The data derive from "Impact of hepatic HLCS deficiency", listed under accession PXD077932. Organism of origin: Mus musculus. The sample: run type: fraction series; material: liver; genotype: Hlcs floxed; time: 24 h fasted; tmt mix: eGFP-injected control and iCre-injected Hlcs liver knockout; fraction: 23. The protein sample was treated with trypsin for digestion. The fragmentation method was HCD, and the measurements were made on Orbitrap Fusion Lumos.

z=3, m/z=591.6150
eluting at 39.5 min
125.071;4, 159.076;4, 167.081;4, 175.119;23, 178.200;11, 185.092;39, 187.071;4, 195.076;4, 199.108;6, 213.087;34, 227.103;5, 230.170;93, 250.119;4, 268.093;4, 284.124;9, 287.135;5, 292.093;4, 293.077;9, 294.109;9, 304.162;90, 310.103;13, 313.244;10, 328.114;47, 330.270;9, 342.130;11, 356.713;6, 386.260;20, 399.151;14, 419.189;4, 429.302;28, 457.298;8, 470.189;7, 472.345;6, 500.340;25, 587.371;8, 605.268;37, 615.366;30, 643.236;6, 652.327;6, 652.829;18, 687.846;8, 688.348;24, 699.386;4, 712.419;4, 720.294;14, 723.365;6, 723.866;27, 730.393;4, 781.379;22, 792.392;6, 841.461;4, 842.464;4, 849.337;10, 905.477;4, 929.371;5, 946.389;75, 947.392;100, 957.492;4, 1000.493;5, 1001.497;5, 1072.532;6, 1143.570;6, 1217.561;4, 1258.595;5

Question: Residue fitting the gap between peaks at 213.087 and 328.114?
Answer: They sit 115.027 apart, and that matches aspartate (D) (residue mass 115.027).

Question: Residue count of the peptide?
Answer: 13 residues long.

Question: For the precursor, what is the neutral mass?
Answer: Multiplying (m/z − 1.00728) by 3 gives a neutral mass of 1771.823 Da.

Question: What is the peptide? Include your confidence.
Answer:
1) DPDAAK(+229.16)PEDWDER (prob. 99%)

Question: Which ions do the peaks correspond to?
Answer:
230.17	whole tag
304.16	y2
946.39	y7
328.11	b3
185.09	a2
605.27	y4
213.09	b2
615.37	int(DAAK(+229.16))
429.30	int(AK(+229.16))
500.34	int(AAK(+229.16))
175.12	y1
399.15	b4
720.29	y5
310.10	b3-H2O
342.13	int(PED)
849.34	y6
284.12	int(PDA)
687.85	y9++
470.19	b5
199.11	int(PE-CO)
643.24	int(PEDWD)
723.37	y10++
652.33	y8++
227.10	int(PE)
929.37	y7-NH3
287.14	y2-NH3
195.08	b2-H2O
419.19	y3
159.08	int(DA-CO)
712.42	int(PDAAK(+229.16))
699.39	int(K(+229.16)PED)
187.07	int(DA)

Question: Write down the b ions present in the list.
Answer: b2, b3, b4 and b5.

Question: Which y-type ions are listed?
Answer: y1, y2, y3, y4, y5, y6, y7, y8, y9 and y10.